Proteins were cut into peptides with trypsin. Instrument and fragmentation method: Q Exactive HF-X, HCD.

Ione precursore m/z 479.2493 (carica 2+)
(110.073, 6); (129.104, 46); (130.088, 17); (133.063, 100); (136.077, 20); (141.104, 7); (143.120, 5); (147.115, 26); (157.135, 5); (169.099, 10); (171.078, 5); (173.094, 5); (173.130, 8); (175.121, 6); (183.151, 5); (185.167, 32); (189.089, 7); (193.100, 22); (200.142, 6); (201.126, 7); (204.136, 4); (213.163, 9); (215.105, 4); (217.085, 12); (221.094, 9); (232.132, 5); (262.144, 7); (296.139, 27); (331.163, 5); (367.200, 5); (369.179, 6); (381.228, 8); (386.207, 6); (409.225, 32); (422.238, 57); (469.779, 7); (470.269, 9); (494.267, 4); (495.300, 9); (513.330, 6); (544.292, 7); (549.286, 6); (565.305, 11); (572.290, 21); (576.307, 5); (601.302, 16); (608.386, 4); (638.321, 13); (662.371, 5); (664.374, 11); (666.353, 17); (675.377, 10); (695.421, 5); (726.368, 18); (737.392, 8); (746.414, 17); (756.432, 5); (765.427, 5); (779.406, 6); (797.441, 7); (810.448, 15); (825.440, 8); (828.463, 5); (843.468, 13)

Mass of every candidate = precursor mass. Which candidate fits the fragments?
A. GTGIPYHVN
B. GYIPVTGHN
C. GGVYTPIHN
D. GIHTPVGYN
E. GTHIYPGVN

Candidate E. Matching b and y ions: 4 for A, 4 for B, 2 for C, 4 for D and 8 for E.

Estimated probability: 0.98
Explained peaks: 110.07 is H immonium, 133.06 is y1, 136.08 is Y immonium, 215.11 is y2-NH3, 232.13 is y2, 296.14 is b3, 369.18 is y4-NH3, 381.23 is a4, 386.21 is y4, 409.23 is b4, 544.29 is a5, 572.29 is b5, 726.37 is b7, 797.44 is a8, 825.44 is b8